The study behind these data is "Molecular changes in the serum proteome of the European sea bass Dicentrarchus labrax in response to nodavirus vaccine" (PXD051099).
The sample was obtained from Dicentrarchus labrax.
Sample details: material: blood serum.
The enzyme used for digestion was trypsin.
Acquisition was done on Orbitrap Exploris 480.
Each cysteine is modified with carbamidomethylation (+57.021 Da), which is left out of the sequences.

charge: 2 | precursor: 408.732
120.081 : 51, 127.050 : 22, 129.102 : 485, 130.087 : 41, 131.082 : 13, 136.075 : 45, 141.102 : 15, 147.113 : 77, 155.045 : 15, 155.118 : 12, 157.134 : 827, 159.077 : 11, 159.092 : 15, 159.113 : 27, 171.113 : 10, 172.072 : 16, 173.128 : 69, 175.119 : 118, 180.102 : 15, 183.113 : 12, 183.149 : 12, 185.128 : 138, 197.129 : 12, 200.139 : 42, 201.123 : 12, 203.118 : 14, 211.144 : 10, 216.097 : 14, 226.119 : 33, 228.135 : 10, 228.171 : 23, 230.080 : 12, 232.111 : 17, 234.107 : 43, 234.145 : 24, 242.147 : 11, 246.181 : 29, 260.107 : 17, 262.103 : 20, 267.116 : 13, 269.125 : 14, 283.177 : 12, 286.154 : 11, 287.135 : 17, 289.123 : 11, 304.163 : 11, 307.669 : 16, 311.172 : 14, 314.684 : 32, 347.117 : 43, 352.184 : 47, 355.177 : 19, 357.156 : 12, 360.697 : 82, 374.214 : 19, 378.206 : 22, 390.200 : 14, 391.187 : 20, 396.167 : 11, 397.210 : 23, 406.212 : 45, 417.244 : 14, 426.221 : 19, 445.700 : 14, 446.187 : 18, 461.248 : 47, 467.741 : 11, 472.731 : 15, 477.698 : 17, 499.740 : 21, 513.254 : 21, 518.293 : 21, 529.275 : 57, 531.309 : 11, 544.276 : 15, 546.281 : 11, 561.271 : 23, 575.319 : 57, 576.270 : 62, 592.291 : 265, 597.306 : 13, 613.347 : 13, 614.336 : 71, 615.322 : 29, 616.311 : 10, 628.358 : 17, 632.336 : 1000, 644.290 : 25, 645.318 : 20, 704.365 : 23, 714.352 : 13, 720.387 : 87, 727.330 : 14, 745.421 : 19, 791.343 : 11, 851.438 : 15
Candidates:
1. AIGGTIER | 0.99
Mods: none
Molecular formula: C34H61N11O12
Theoretical neutral mass: 815.4501 Da
Explained intensity: 46%
Annotated peaks: 632.34: y6 | 157.13: a2 | 185.13: b2 | 175.12: y1 | 575.32: y5 | 518.29: y4 | 745.42: y7 | 287.14: y2-NH3 | 307.67: y6-H2O++ | 216.10: internal-GGT | 417.24: y3 | 131.08: internal-GT-CO | 159.08: internal-GT | 304.16: y2 | 242.15: b3 | 286.15: y2-H2O | 171.11: internal-IG
Looks chimeric with: NLM[+15.9949]FKDSAQR (3+), giving 228.14: b2 | 374.21: y3 | 461.25: y4 | 576.27: y5 | 704.37: y6 | 851.44: y7